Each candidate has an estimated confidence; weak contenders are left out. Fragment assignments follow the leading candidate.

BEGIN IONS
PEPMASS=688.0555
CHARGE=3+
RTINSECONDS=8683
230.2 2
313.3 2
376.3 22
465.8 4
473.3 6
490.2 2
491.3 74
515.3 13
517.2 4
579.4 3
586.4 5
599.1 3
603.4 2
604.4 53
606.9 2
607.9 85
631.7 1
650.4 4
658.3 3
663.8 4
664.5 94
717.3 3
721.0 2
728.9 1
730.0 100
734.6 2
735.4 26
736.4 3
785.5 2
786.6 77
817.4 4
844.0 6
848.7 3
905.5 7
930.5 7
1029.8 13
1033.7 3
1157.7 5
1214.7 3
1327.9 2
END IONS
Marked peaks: 376.3 -> y_1, 491.3 -> y_2, 604.4 -> y_3, 735.4 -> y_4, 848.7 -> y_5, 905.5 -> y_6, 1033.7 -> y_7, 517.2 -> y_7 2+, 817.4 -> b_5, 930.5 -> b_6, 465.8 -> b_6 2+, 1029.8 -> b_7, 515.3 -> b_7 2+, 1157.7 -> b_8, 579.4 -> b_8 2+, 1214.7 -> b_9, 607.9 -> b_9 2+, 1327.9 -> b_10, 664.5 -> b_10 2+, 730.0 -> b_11 2+, 786.6 -> b_12 2+, 844.0 -> b_13 2+, 473.3 -> y_2-H2O, 586.4 -> y_3-H2O, 599.1 -> b_9-H2O 2+, 736.4 -> y_4 M+1
Candidates:
1) (+229.16)-LEDTELVQGLMLDK(+229.16) (99%)
PTMs: a TMT 6/10/11-plex tag on the N-terminus and a TMT 6/10/11-plex tag on K14
Formula: C85[13C]8H158N18[15N]2O29S
Calculated mass: 2061.1433 Da
Matched intensity: 95%
Cleavages seen: 9 of 13
From protein: T-complex protein 1 subunit epsilon (PAPYR_797, A0ABQ8UUH6)
Residues: 219-232
Observed mass: 2061.145 Da
Order not fixed by the main ion series: L1-E5

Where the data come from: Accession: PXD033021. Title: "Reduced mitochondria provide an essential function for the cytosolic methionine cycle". Sample species: Paratrimastix pyriformis. Sample details: material: cells; tmt channels: differential centrifugation subcellular fractions (LOPIT). The protein sample was treated with trypsin for digestion. The instrument was Orbitrap Fusion, and the fragmentation method was CID. Fragment m/z values are accurate only to about 0.5.